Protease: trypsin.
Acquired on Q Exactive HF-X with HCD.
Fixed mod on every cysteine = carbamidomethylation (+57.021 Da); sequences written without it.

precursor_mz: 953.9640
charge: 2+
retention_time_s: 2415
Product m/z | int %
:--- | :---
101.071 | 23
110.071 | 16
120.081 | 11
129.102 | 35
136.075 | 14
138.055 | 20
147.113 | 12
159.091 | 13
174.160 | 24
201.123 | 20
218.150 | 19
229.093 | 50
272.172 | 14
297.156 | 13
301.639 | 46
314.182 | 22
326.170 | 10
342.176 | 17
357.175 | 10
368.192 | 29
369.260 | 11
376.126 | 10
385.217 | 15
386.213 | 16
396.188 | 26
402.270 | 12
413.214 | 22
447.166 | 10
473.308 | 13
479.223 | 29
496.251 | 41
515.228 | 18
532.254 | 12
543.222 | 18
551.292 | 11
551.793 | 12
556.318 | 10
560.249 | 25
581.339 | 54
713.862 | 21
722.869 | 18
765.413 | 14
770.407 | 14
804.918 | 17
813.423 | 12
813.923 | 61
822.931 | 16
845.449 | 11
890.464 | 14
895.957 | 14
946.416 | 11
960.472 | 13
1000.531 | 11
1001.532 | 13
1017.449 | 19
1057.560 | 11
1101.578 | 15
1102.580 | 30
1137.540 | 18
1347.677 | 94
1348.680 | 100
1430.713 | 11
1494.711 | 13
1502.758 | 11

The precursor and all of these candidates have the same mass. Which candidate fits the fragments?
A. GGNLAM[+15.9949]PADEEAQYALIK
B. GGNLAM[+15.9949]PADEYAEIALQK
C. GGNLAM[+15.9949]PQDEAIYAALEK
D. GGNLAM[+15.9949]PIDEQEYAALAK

D = GGNLAM[+15.9949]PIDEQEYAALAK. The number of matched b and y ions is 7 for A, 7 for B, 7 for C and 12 for D.

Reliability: 0.99
Labelled peaks: 147.113 -> y(1)+; 218.150 -> y(2)+; 402.270 -> y(4)+; 473.308 -> y(5)+; 765.413 -> y(7)+; 1137.540 -> y(10)+; 1347.677 -> y(12)+; 1494.711 -> y(13)+; 229.093 -> b(3)+; 342.176 -> b(4)+; 413.214 -> b(5)+; 560.249 -> b(6)+; 129.102 -> y(1)-H2O+; 201.123 -> y(2)-NH3+; 1430.713 -> y(13)-CH4SO+; 396.188 -> b(5)-NH3+; 496.251 -> b(6)-CH4SO+; 543.222 -> b(6)-NH3+; 314.182 -> a(4)+; 385.217 -> a(5)+; 532.254 -> a(6)+; 326.170 -> internal-PID; 101.071 -> Q immonium; 136.075 -> Y immonium; 1348.680 -> y(12)+ 13C